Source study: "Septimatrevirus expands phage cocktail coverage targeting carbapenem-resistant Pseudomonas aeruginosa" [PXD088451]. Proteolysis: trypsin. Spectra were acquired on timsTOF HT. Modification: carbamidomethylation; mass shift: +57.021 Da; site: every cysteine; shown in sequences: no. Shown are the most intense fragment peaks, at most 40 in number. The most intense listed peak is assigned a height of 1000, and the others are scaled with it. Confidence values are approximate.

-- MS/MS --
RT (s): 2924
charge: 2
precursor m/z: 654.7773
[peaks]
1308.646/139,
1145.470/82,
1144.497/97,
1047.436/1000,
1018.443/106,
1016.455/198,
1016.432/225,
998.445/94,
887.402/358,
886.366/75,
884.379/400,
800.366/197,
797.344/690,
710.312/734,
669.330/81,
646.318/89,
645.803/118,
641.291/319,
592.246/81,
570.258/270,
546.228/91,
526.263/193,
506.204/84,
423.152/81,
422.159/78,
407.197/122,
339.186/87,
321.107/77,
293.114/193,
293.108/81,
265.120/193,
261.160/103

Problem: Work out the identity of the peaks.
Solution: 407.197 is y3, 570.258 is y4, 669.330 is y5, 800.366 is y6, 887.402 is y7, 1016.432 is y8, 1145.470 is y9, 293.114 is b2, 422.159 is b3, 998.445 is y8-H2O, 265.120 is a2

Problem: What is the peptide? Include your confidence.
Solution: YEESMVYMEK
Probability correct: 0.99
Alternatives: none in contention

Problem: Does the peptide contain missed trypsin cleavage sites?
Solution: No missed cleavages.

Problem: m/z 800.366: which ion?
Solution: The annotation at m/z 800.366 is y6, which stands for the last 6 residues (MVYMEK), charge 1+.